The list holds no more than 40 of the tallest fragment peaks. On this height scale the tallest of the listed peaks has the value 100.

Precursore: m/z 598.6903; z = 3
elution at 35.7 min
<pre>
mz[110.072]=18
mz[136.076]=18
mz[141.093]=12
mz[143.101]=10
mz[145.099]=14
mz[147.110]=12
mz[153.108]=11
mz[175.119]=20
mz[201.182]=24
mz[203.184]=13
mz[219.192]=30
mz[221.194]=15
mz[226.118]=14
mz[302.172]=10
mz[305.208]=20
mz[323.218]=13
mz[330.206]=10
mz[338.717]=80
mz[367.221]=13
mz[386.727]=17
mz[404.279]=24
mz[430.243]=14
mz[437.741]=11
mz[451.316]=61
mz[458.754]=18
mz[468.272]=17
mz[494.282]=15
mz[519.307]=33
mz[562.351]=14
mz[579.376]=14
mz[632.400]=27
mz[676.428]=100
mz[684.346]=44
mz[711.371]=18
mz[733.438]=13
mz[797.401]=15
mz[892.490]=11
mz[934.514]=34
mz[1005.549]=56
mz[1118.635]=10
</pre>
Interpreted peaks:
mz,ion
451.316,y1 +K[iTRAQ8plex]
579.376,y2 +Q
676.428,y3 +P
338.717,y3(2+)
404.279,b1 +[iTRAQ8plex]-V
519.307,b2 +D
733.438,b4 +IT
934.514,b7 +GSG
1005.549,b8 +A
1118.635,b9 +L
562.351,y2-17
330.206,y3-17(2+)
226.118,int(PQ)
Top candidate: [iTRAQ8plex]-VDITGSGALPQK[iTRAQ8plex]
Certainty: 99%
Molecular formula: C65[13C]14H136N20[15N]2O24
Theoretical neutral mass: 1793.0508 Da
Cleavages seen: 8 of 11
Stretches of unproven order: I3-T4, G5-G7

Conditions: Species of origin: Penaeus vannamei. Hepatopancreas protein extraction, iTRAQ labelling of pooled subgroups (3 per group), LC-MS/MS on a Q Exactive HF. Sample conditions: material: hepatopancreas; treatment: white spot syndrome virus infection; time: 12 h post infection. Protein digestion was performed with trypsin. Spectra from Q Exactive HF.